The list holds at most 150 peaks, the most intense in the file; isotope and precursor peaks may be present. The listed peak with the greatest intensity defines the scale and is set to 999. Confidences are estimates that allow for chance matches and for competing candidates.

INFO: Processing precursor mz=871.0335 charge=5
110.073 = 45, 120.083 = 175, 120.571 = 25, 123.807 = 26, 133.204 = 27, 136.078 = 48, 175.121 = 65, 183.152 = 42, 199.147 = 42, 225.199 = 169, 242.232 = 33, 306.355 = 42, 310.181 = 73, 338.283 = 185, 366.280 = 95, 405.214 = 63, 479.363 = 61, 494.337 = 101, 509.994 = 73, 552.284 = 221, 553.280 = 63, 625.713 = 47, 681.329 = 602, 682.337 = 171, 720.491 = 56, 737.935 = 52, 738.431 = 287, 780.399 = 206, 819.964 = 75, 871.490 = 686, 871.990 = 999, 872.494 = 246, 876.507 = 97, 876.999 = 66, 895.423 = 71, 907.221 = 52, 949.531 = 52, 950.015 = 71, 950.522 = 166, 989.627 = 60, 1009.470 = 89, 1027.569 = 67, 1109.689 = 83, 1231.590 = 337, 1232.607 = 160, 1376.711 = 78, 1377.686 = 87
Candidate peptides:
* AAIPGLRPVRPSGAMYLM(+15.99)VGIEMEHFPEFENDVEFTER, probability 50%
* AAIPGLRPVRPSGAM(+15.99)YLMVGIEMEHFPEFENDVEFTER, probability 10%
The fragments leave the site open.
Precursor neutral mass: 4350.131 Da
Explained peaks, assuming the first:
mz,ion
681.329,y5
552.284,y4
780.399,y6
120.083,Imm-F
682.337,y5 isotope
1009.470,y8
895.423,y7
1027.569,b20++
175.121,y1
405.214,y3
737.935,b15++
949.531,b18++
136.078,Imm-Y
110.073,Imm-H

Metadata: Sample organism: Homo sapiens. Dissociation method: HCD.